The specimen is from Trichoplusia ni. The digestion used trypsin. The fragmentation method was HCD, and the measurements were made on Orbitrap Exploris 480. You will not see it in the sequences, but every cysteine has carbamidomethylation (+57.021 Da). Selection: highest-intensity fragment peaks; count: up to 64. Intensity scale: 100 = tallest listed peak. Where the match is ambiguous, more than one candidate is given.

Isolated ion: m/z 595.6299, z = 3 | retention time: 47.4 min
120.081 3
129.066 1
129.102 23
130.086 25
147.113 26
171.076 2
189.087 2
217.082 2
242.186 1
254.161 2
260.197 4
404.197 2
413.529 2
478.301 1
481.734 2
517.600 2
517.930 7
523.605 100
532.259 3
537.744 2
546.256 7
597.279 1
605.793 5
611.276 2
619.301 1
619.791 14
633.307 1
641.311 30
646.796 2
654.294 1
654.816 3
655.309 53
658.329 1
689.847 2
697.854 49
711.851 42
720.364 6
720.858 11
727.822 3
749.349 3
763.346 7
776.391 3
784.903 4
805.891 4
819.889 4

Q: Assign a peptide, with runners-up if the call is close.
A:
1. TDPRYTCQREFALK (prob. 99%)

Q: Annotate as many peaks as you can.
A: imm. F = 120.081; y1-H2O = 129.102; y1-NH3 = 130.086; y1 = 147.113; a2 = 189.087; b2 = 217.082; y2-H2O = 242.186; y2 = 260.197; y4 = 478.301; y12^3 = 523.605; b10^2 = 654.294; y10^2 = 658.329; b11^2 = 727.822; b12^2 = 763.346; y12-NH3^2 = 776.391; y12^2 = 784.903; b13^2 = 819.889